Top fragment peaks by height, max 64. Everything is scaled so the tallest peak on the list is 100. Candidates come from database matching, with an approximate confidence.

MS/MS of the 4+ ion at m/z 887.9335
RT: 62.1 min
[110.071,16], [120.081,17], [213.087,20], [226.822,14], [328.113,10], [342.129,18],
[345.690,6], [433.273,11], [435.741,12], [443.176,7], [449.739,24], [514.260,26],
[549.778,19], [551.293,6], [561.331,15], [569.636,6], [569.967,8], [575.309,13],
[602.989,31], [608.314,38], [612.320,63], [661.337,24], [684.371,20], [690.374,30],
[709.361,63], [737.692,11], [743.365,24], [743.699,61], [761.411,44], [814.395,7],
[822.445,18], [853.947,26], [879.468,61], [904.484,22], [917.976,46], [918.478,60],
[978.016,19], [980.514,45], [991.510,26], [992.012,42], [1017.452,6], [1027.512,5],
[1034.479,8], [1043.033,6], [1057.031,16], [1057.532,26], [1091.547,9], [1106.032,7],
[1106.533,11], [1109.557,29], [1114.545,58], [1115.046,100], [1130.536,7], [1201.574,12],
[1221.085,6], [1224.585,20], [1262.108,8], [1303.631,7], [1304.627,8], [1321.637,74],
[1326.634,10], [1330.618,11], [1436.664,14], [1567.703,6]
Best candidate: (tmtpro)-GAQEAHEAIRPAGNQFMDPDETGLTGTQFR
Certainty: 99%
Calculated mass: 3547.7075 Da | Explained intensity: 87% | Cleavages seen: 21 of 29 | From protein: DNA topoisomerase 1 (topA, Q6MP96) | Species: Bdellovibrio bacteriovorus | Neutral mass: 3547.705 Da
Interpreted peaks: 110.071 is imm. H | 120.081 is imm. F | 213.087 is internal DP | 328.113 is internal DPD | 342.129 is internal PDE | 433.273 is b2 | 443.176 is internal PDET | 449.739 is b6²⁺ | 514.260 is b7²⁺ | 549.778 is b8²⁺ | 551.293 is y4 | 561.331 is b3 | 569.636 is b14³⁺ | 569.967 is b14³⁺ isotope | 608.314 is y5 | 612.320 is b15³⁺ | 661.337 is b16³⁺ | 684.371 is b10²⁺ | 690.374 is b4 | 709.361 is y6 | 743.365 is b18³⁺ | 743.699 is b18³⁺ isotope | 761.411 is b5 | 822.445 is y7 | 853.947 is b14²⁺ | 879.468 is y8 | 917.976 is b15²⁺ | 918.478 is b15²⁺ isotope | 980.514 is y9 | 991.510 is b16²⁺ | 992.012 is b16²⁺ isotope | 1027.512 is b7 | 1057.031 is b17²⁺ | 1057.532 is b17²⁺ isotope | 1091.547 is y10-H2O | 1106.032 is b18-NH3²⁺ | 1106.533 is b18-NH3²⁺ isotope | 1109.557 is y10 | 1114.545 is b18²⁺ | 1115.046 is b18²⁺ isotope | 1224.585 is y11 | 1303.631 is y12-H2O | 1304.627 is y12-H2O isotope | 1321.637 is y12 | 1326.634 is b22-H2O²⁺ | 1436.664 is y13 | 1567.703 is y14

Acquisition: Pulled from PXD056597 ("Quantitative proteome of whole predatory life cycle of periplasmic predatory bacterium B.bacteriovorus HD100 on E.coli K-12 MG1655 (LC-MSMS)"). Species of origin: Bdellovibrio bacteriovorus HD100. Experimental condition: strain: HD100 and K-12 MG1655; material: cell pellet; genotype: wild type; medium: Ca/HEPES buffer. The proteins had been digested by trypsin. Data were collected on Orbitrap Fusion Lumos.